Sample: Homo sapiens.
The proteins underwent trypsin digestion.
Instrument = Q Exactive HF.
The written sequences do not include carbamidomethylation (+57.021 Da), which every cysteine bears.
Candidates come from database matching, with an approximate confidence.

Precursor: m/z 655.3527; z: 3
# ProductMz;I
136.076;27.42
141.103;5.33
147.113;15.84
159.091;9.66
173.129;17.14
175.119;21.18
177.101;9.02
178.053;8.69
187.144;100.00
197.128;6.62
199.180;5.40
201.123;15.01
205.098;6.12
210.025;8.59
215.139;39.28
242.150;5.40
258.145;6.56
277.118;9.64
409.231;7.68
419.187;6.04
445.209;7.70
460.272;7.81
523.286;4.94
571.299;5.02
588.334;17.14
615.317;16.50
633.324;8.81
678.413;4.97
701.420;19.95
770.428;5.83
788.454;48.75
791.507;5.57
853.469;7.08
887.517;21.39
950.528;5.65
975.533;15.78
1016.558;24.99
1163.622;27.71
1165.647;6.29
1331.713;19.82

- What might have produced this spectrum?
  * TILGTM(ox)PAFEVSLQALQ(deam)K (0.95)

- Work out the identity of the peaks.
  147.113 (y_1), 173.129 (int(SL-CO)), 187.144 (a_2), 197.128 (b_2-H2O), 201.123 (int(SL)), 215.139 (b_2), 242.150 (int(LQ)), 258.145 (y_2-H2O), 277.118 (int(FE)), 445.209 (int(PAFE)), 460.272 (y_4), 571.299 (y_5-NH3), 588.334 (y_5), 615.317 (b_6-H2O), 633.324 (b_6), 701.420 (y_6), 770.428 (y_7-H2O), 788.454 (y_7), 887.517 (y_8), 1016.558 (y_9), 1163.622 (y_10), 1331.713 (y_12)